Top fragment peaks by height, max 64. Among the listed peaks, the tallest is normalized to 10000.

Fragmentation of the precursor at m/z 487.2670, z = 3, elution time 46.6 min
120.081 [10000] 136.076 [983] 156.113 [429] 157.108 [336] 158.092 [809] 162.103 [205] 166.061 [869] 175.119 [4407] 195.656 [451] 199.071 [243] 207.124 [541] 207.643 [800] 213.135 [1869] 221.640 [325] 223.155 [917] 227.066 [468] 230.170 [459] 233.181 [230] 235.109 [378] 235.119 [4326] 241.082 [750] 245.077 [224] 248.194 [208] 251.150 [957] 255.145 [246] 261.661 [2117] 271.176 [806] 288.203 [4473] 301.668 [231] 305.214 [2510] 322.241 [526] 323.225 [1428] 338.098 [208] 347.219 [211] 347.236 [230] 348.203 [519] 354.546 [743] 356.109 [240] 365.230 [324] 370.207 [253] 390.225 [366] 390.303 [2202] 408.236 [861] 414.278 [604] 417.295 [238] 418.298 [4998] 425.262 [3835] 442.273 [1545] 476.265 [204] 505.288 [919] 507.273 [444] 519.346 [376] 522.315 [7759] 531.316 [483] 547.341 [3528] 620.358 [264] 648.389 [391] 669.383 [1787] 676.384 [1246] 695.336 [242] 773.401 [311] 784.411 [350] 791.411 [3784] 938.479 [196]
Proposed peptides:
#1 (+304.21)-IEEDFPHIR (confidence 99%)
Modifications: a TMTpro tag on the N-terminus; Calculated mass: 1458.7792 Da; Precursor error: +0.0 ppm; Precursor neutral mass: 1458.779 Da; Order not shown by the fragments: none
Fragment ions: imm F 120.08 | y1-18 157.11 | y1-17 158.09 | y1 175.12 | int. PH-28 207.12 | y3(2+) 213.14 | int. HI-28 223.16 | int. ED-18 227.07 | int. PH 235.12 | int. ED 245.08 | int. HI 251.15 | y4(2+) 261.66 | y2-17 271.18 | y2 288.20 | intact tag 305.21 | int. PHI 348.20 | a1 390.30 | y3-17 408.24 | b1 418.30 | y3 425.26 | y4-17 505.29 | a2 519.35 | y4 522.32 | b2 547.34 | a3 648.39 | y5 669.38 | b3 676.38 | b4-18 773.40 | y6 784.41 | b4 791.41 | b5 938.48

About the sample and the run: Derived from Rattus norvegicus. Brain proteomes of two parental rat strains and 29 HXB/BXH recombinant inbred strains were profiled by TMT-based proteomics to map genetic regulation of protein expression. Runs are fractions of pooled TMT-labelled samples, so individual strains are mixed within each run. Conditions of this sample: material: whole brain. Proteins were proteolysed with trypsin. Measured on Orbitrap Fusion (HCD).